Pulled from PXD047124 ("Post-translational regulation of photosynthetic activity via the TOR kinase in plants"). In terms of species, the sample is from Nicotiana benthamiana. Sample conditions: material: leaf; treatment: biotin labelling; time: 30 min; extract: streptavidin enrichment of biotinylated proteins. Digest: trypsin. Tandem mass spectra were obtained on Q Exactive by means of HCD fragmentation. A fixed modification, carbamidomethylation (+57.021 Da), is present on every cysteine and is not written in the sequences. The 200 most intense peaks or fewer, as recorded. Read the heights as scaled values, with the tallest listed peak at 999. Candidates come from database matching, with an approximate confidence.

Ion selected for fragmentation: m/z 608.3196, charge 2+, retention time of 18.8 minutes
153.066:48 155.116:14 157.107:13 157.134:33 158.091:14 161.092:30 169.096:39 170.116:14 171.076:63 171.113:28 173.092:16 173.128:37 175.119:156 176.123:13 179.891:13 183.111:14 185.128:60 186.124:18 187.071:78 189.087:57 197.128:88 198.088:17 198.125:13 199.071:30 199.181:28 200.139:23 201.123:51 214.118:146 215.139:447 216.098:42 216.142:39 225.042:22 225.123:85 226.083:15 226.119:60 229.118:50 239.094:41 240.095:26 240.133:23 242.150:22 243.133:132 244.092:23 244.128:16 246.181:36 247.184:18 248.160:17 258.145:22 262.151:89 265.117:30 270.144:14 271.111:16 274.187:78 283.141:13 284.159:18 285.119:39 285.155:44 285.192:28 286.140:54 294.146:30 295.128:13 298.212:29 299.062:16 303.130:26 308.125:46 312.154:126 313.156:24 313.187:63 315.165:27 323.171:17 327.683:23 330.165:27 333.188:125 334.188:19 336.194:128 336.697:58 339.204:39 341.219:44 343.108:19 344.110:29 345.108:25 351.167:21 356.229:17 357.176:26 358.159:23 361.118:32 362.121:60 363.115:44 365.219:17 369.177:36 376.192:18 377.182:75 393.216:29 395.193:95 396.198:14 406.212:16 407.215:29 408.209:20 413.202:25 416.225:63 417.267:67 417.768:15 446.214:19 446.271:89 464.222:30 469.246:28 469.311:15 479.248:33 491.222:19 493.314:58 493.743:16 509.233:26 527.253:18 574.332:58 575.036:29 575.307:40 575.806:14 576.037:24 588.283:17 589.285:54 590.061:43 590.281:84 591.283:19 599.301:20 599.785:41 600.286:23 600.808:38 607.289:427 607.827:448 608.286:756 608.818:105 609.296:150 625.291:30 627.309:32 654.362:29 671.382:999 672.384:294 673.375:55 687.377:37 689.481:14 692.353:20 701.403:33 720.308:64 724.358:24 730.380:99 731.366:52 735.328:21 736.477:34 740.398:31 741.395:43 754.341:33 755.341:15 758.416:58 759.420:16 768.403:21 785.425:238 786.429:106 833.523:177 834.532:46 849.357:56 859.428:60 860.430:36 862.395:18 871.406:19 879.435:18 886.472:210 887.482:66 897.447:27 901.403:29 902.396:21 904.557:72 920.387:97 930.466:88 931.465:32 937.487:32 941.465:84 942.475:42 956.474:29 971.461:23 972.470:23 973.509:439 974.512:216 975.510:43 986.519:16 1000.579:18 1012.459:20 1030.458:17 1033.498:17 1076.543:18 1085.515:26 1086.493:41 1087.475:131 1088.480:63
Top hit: ELSTNPQLASR (99%)
PTMs: none | Elemental formula: C50H86N16O19 | Theoretical neutral mass: 1214.6255 Da | Mass error: -0.7 ppm | Bond coverage: 9 of 10 | Neutral mass: 1214.625 Da | Residues the ladder does not order: E1-L2
Peaks accounted for: 671.382 -> y6 | 215.139 -> a2 | 973.509 -> y9 | 672.384 -> y6 iso1 | 785.425 -> y7 | 974.512 -> y9 iso1 | 886.472 -> y8 | 175.119 -> y1 | 243.133 -> b2 | 336.194 -> y6^2+ | 312.154 -> b3-H2O | 333.188 -> y3 | 786.429 -> y7 iso1 | 262.151 -> y2 | 446.271 -> y4 | 225.123 -> b2-H2O | 887.482 -> y8 iso1 | 313.187 -> int(QLA) | 171.076 -> int(ST-H2O) | 226.119 -> int(PQ) | 185.128 -> int(LA) | 574.332 -> y5 | 336.697 -> y6^2+ iso1 | 189.087 -> int(ST) | 201.123 -> int(LS) | 975.510 -> y9 iso2 | 216.098 -> int(TN) | 216.142 -> a2 iso1 | 339.204 -> int(PQL) | 285.119 -> int(STN-H2O) | 173.128 -> int(LS-CO) | 157.134 -> int(LA-CO) | 161.092 -> int(ST-CO) | 393.216 -> y7^2+ | 956.474 -> y9-NH3 | 654.362 -> y6-NH3 | 330.165 -> b3 | 303.130 -> int(STN) | 413.202 -> b4-H2O | 313.156 -> b3-H2O iso1 | 327.683 -> y6-NH3^2+ | 242.150 -> int(QL) | 768.403 -> y7-NH3 | 334.188 -> y3 iso1 | 198.088 -> int(TN-H2O) | 158.091 -> y1-NH3 | 183.111 -> int(LS-H2O) | 157.107 -> y1-H2O | 176.123 -> y1 iso1